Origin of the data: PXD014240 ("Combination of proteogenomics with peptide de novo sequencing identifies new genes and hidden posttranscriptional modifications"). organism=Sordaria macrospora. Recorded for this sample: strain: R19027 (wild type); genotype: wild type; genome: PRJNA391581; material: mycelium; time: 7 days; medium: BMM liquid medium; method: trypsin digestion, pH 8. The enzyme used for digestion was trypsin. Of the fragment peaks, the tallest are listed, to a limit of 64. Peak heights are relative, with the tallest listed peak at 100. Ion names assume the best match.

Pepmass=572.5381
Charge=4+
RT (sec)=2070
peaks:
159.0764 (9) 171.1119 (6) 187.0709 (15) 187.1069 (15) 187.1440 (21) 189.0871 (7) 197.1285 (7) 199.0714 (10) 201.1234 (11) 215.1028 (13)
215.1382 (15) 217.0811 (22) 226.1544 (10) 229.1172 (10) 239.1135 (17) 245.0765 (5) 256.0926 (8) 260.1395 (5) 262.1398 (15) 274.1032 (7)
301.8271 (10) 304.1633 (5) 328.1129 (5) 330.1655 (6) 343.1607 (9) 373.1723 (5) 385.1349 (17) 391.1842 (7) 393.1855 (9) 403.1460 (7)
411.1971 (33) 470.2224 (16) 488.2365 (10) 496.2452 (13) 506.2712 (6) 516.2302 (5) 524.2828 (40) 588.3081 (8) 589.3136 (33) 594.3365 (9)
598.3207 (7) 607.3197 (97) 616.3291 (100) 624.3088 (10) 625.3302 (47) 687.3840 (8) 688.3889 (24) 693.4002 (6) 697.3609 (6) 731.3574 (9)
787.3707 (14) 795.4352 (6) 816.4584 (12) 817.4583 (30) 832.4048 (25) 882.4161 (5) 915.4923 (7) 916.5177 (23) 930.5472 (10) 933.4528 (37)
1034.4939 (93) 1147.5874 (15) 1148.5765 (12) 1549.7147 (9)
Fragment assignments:
y2 +DK 262.1398
y3 +E 391.1842
y4 2+ +K 260.1395
y5 +P 616.3291
y6 +D 731.3574
y7 +T 832.4048
y8 +T 933.4528
y9 +T 1034.4939
y10 +I 1147.5874
y14 1549.7147
b2 +HT 239.1135
b4 +TA 411.1971
b5 +I 524.2828
b6 +T 625.3302
b8 +IG 795.4352
y3-H2O 373.1723
y5-H2O 598.3207
b4-H2O 393.1855
b5-H2O 506.2712
b6-H2O 607.3197
b6-H2O 2+ 304.1633
internal-GE-CO 159.0764
internal-IG 171.1119
internal-GE 187.0709
internal-IT-CO 187.1440
internal-ES-CO 189.0871
internal-IT-H2O 197.1285
internal-ES-H2O 199.0714
internal-IT 215.1382
internal-ES 217.0811
internal-PK 226.1544
internal-ED 245.0765
internal-GES-H2O 256.0926
internal-GES 274.1032
internal-SEI 330.1655
internal-GESE 403.1460
internal-DPKE 470.2224
Putative peptide: HTTAITIGESEITTTDPKEDK
Est. probability: 0.99
Theoretical neutral mass: 2286.1227 Da
Source protein: Uncharacterized protein (SMACR_07569, A0A8S9A337)
Residues: 47-67
Order not fixed by the main ion series: H1-T2, T3-A4, E9-E11, D20-K21